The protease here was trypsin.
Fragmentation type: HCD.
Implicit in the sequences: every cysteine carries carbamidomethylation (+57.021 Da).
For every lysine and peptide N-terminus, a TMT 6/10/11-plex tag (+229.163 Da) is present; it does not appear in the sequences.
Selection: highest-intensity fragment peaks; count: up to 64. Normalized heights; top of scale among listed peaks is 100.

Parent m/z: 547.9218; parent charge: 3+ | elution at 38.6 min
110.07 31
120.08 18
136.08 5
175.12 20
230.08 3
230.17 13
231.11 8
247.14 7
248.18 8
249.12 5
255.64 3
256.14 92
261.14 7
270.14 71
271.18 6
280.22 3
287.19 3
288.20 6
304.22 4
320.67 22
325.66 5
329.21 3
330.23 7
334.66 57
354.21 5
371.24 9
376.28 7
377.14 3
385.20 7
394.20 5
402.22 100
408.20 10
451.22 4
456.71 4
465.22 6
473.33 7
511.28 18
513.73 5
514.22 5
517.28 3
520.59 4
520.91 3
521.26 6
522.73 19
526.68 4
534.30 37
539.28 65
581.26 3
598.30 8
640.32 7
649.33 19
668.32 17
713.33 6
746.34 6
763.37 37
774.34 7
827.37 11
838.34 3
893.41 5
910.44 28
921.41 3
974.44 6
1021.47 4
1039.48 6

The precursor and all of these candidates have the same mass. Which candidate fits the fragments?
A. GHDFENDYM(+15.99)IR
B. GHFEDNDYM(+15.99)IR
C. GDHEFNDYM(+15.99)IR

The answer is C.

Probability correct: 99%
What each peak is: 402.22 (b2); 270.14 (b3^2); 539.28 (b3); 334.66 (b4^2); 763.37 (y6-CH4SO); 534.30 (y4-CH4SO); 110.07 (imm H); 910.44 (y7-CH4SO); 175.12 (y1); 522.73 (b7^2); 649.33 (y5-CH4SO); 511.28 (a3); 120.08 (imm F); 668.32 (b4); 230.17 (cleaved tag); 827.37 (y6); 408.20 (b5^2); 371.24 (y3-CH4SO); 598.30 (y4); 640.32 (a4); 261.14 (b3-H2O^2); 465.22 (b6^2); 1039.48 (y8-CH4SO); 974.44 (y7); 288.20 (y2); 713.33 (y5); 521.26 (b3-H2O); 271.18 (y2-NH3); 514.22 (b7-NH3^2); 136.08 (imm Y); 325.66 (b4-H2O^2); 513.73 (b7-H2O^2); 456.71 (b6-NH3^2); 377.14 (internal FND); 230.08 (internal ND); 287.19 (b1)